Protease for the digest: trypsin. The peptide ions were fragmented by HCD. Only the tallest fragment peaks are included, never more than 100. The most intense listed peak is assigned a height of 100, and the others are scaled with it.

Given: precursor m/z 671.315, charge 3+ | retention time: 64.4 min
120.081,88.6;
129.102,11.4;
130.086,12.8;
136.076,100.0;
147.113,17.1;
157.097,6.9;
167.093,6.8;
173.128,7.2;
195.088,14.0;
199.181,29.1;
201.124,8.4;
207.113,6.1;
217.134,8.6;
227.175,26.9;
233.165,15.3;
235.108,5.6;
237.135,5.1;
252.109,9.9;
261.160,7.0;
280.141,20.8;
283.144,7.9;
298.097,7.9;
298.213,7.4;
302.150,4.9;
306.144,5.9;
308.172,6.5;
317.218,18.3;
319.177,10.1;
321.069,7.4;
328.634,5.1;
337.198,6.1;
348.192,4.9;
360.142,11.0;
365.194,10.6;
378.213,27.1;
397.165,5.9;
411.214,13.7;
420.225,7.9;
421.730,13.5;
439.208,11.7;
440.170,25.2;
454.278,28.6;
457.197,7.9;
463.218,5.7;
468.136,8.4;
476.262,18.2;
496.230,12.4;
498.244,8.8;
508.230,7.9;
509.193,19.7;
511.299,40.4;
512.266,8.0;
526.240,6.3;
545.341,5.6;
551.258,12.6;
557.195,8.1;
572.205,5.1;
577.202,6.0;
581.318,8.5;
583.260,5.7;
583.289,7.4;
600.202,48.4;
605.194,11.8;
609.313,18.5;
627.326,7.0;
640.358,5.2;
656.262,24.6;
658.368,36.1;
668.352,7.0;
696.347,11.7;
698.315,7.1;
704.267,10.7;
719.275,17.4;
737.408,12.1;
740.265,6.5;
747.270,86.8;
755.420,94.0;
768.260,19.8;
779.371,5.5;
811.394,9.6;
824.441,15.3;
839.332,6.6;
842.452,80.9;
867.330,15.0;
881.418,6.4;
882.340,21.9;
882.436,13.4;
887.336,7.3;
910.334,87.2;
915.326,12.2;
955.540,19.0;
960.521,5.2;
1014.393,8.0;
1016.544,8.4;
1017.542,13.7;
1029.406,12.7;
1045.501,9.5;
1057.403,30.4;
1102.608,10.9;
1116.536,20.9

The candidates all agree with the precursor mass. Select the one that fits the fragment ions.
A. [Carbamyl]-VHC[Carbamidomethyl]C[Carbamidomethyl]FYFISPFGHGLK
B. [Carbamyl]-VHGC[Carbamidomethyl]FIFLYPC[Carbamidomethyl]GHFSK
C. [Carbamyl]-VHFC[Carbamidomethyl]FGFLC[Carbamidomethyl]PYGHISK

Answer: A
How many b and y ions match? 17 for A, 2 for B and 3 for C.

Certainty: 99%
Fragment ions:
mz,ion
147.113,y1
317.218,y3
454.278,y4
511.299,y5
658.368,y6
755.420,y7
378.213,y7^2
842.452,y8
421.730,y8^2
955.540,y9
1102.608,y10
280.141,b2
440.170,b3
600.202,b4
747.270,b5
910.334,b6
1057.403,b7
129.102,y1-H2O
130.086,y1-NH3
824.441,y8-H2O
572.205,a4
719.275,a5
882.340,a6
1029.406,a7
167.093,int GH-CO
173.128,int IS-CO
195.088,int GH
201.124,int IS
233.165,int FI-CO
252.109,int GHG
261.160,int FI
298.097,int HC[Carbamidomethyl]
302.150,int PFG
308.172,int HGL
321.069,int C[Carbamidomethyl]C[Carbamidomethyl]
348.192,int FIS
365.194,int GHGL
439.208,int PFGH
468.136,int C[Carbamidomethyl]C[Carbamidomethyl]F
496.230,int PFGHG
605.194,int HC[Carbamidomethyl]C[Carbamidomethyl]F
609.313,int PFGHGL
120.081,imm F
136.076,imm Y